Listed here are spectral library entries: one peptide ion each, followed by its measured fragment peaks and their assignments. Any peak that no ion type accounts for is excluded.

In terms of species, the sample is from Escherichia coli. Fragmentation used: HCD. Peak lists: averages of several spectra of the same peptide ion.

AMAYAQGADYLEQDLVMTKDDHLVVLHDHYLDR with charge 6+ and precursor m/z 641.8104
136.076/999 imm. Y; 703.353/420 y5; 175.119/287 y1; 175.090/282 a2; 251.103/280 int(DY-CO)
203.085/242 b2; 110.072/217 imm. H; 355.125/198 int(EQD-H2O); 736.379/183 y18+++ 13C; 955.439/183 y7
101.072/174 imm. Q; 274.122/167 b3; 129.066/154 int(GA); 818.380/142 y6; 703.019/139 y17+++
1054.025/134 y17++; 1068.523/130 y8; 1167.594/121 y9; 279.098/120 int(DY); 988.505/114 y16++
215.140/105 int(LE-CO); 478.223/98 y7++; 104.053/92 imm. M; 681.365/90 y11-H2O++; 566.294/86 y4
736.042/85 y18+++; 1266.664/83 y10; 873.932/82 y14++; 633.836/79 y10++; 243.134/75 int(LE)
937.981/71 y15++; 102.055/69 imm. E; 659.335/68 y16+++; 437.186/67 b4; 200.103/67 int(AQ)
1103.560/65 y18++; 758.906/64 y12++; 534.766/63 y8++; 357.177/62 int(QDL); 584.301/56 y9++
306.145/55 int(AYA); 508.223/55 b5; 693.302/53 b7; 409.191/51 a4; 690.377/49 y11++
897.780/48 y22+++; 625.656/47 y15+++; 816.420/46 y13++; 352.180/44 y5++; 879.368/43 b9
373.135/42 int(EQD); 403.230/41 y3
Match confidence: firm, 99%

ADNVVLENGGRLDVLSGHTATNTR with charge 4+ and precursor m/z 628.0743
663.343/999 y6; 301.115/831 b3; 704.038/809 y20+++; 671.015/763 y19+++; 949.479/615 y18++
562.296/549 y5; 944.462/485 y9; 1006.021/469 y19++; 175.119/451 y1; 187.072/447 b2
884.957/406 y17++; 372.189/386 a4; 400.183/298 b4; 400.705/253 y7++; 857.426/253 y8
633.321/242 y18+++; 391.699/241 y7-H2O++; 1055.558/239 y20++; 940.465/199 y18-H2O++; 800.400/198 y7
491.259/196 y4; 590.308/176 y17+++; 472.731/176 y9++; 578.808/140 y11++; 828.448/133 y16++ 13C
827.935/125 y16++; 876.449/122 y17-NH3++; 283.104/122 b3-H2O; 737.066/120 y21+++; 926.444/116 y9-H2O
420.209/114 y8-H2O++; 313.187/110 int(NVV); 329.145/99 int(DNV)
Match confidence: firm, 99%

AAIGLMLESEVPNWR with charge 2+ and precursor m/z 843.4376
572.295/999 y4; 1129.567/689 y9; 1016.481/649 y8; 887.439/610 y7; 1260.607/599 y10
313.188/492 b4; 671.364/359 y5; 175.120/257 y1; 1430.714/237 y12; 242.151/218 int(AIG)
555.269/214 y4-NH3; 398.277/174 a5; 426.272/171 b5; 800.405/161 y6; 557.313/158 b6
104.053/144 imm. M; 302.154/117 int(GLM); 284.198/108 int(IGL); 197.129/98 int(VP); 998.472/96 y8-H2O
1373.693/92 y11; 285.193/92 a4; 374.172/75 int(MLE); 169.134/74 int(VP-CO); 529.318/70 a6
256.166/70 b3; 143.082/64 b2; 212.104/57 int(PN); 361.199/57 y2; 355.235/57 int(AIGL)
201.124/57 int(EV-CO); 185.129/51 int(AI); 243.135/48 int(LE); 115.087/47 a2; 229.119/44 int(EV)
159.092/40 imm. W; 215.140/39 int(LE-CO); 344.172/39 y2-NH3; 102.056/38 imm. E; 398.184/36 int(PNW)
458.216/36 y3-NH3
Match confidence: firm, 99%

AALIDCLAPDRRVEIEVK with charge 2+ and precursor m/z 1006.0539
256.165/999 b3; 764.419/991 y13++; 700.371/515 b7; 1028.621/458 y8; 883.465/392 b16++
129.102/363 y1-H2O; 147.113/302 y1; 762.403/277 b14++; 587.285/276 b6; 143.081/272 b2
246.181/265 y2; 997.048/262 precursor-H2O++; 869.469/244 y15-H2O++; 1011.595/235 y8-NH3; 755.910/220 y13-NH3++
1223.677/208 y10-NH3; 130.086/200 y1-NH3; 821.933/158 y14++; 403.164/152 int(DCLA); 199.180/149 int(LI-CO)
357.213/137 y3-H2O; 115.087/136 a2; 369.250/122 b4; 755.412/119 y13-H2O++; 341.255/114 a4
1294.711/109 y11-NH3; 771.407/103 b8; 872.520/102 y7; 1625.831/95 y14-NH3; 933.001/92 b17++
813.422/90 y14-NH3++; 484.277/89 b5; 217.100/85 int(CL); 488.308/83 y4; 648.350/80 b12++
620.855/73 y10++; 656.373/68 y11++; 1506.772/67 b14-NH3; 227.176/65 int(LI); 712.915/59 y12++
189.106/58 int(CL-CO); 102.055/57 imm. E; 228.171/57 a3; 818.950/56 b15++; 375.224/56 y3
1510.803/55 y13-NH3; 559.292/50 a6; 219.044/48 int(DC)
Match confidence: firm, 99%